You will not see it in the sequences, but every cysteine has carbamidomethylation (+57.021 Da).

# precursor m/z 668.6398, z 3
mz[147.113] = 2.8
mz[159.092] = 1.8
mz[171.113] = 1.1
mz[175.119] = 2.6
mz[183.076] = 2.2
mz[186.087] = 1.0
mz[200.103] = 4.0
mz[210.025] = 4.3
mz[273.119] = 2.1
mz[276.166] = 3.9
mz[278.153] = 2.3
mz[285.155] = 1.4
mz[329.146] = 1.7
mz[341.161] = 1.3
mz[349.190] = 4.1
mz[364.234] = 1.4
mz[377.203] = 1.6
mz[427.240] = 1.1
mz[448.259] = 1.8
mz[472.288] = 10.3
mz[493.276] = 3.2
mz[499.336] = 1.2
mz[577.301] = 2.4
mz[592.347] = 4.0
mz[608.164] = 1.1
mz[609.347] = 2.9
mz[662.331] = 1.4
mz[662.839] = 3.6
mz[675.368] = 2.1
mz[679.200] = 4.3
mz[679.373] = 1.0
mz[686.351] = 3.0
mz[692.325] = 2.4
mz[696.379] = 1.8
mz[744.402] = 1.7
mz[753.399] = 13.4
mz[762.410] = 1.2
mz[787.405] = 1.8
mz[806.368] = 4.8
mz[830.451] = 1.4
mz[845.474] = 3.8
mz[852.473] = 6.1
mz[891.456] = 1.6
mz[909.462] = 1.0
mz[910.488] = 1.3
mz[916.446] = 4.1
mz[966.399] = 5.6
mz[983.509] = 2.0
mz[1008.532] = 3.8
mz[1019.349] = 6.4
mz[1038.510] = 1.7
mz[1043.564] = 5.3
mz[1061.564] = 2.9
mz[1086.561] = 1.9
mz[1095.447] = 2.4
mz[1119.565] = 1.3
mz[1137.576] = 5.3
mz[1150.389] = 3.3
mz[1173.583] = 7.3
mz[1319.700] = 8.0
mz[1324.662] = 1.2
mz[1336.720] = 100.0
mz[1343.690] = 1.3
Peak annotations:
m/z 147.11: y1 +K
m/z 278.15: y2 +M
m/z 349.19: y3 +A
m/z 448.26: y4 +V
m/z 577.30: y5 +E
m/z 692.33: y6 +D
m/z 806.37: y7 +N
m/z 966.40: y8 +C
m/z 1095.45: y9 +E
m/z 364.23: b3 +LLH
m/z 493.28: b4 +E
m/z 592.35: b5 +V
m/z 679.37: b6 +S
m/z 909.46: b8 +TE
m/z 1038.51: b9 +E
m/z 762.41: b7-18
m/z 891.46: b8-18
Proposed peptides:
1. LLHEVSTEECNDEVAMK - 99%
Calculated mass: 2002.8976 Da
Precursor mass error: -0.0 ppm
Source protein: UBX domain-containing protein (NEMVEDRAFT_v1g236653, A7RUJ0)
Protein positions: 169-185
Species: Nematostella vectensis
Precursor neutral mass: 2002.898 Da

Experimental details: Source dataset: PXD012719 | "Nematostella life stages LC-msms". Sample: Nematostella vectensis. Proteolysis was carried out with trypsin. Measured on Q Exactive. Where isotope peaks gave a fragment's charge, it was converted to its singly charged m/z.